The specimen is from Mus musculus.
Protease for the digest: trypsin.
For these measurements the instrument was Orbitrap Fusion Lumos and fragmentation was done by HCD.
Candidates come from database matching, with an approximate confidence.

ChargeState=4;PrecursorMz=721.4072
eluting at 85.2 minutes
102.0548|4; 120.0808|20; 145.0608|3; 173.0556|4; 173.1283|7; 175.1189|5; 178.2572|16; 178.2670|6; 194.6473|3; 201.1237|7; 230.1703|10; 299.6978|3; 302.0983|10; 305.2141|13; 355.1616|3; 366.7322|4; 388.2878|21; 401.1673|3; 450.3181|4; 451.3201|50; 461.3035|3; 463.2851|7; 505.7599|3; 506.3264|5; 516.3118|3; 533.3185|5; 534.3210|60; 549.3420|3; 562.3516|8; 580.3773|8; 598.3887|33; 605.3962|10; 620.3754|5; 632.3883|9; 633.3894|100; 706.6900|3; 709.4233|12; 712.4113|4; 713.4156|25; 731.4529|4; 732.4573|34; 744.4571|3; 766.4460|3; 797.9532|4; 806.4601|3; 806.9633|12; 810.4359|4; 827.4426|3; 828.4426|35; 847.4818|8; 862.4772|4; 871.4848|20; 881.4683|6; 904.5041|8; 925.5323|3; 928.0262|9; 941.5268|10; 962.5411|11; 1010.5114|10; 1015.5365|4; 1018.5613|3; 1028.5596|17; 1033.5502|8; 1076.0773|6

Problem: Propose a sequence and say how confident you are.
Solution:
1) (tmtpro)-GTAVVN(deam)GEFK(tmtpro)ELSLDDFK(tmtpro), probability 99%

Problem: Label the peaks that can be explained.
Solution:
451.3201  y1
598.3887  y2
299.6978  y2²⁺
713.4156  y3
828.4426  y4
941.5268  y5
1028.5596  y6
925.5323  y10²⁺
1018.5613  y12²⁺
1076.0773  y13²⁺
463.2851  b2
534.3210  b3
633.3894  b4
732.4573  b5
847.4818  b6
904.5041  b7
1033.5502  b8
806.9633  b10²⁺
871.4848  b11²⁺
928.0262  b12²⁺
580.3773  y2-H2O
810.4359  y4-H2O
516.3118  b3-H2O
1015.5365  b8-H2O
797.9532  b10-H2O²⁺
862.4772  b11-H2O²⁺
962.5411  b13-H2O²⁺
506.3264  a3
605.3962  a4
145.0608  N(deam)G-CO internal
173.0556  N(deam)G internal
173.1283  LS-CO internal
201.1237  LS internal
302.0983  N(deam)GE internal
401.1673  VN(deam)GE internal
562.3516  K(tmtpro)E internal
709.4233  EFK(tmtpro) internal
766.4460  GEFK(tmtpro) internal
102.0548  immonium E
120.0808  immonium F
305.2141  intact tag

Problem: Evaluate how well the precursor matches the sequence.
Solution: That is an error of +3.5 ppm, since the calculated m/z is 721.4046.

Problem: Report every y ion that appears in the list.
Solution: y1, y2, y3, y4, y5, y6, y10, y12 and y13.

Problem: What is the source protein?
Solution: Thioredoxin-dependent peroxide reductase, mitochondrial (Prdx3, P20108), residues 75 to 92; it is shared, with other genes numbering 1.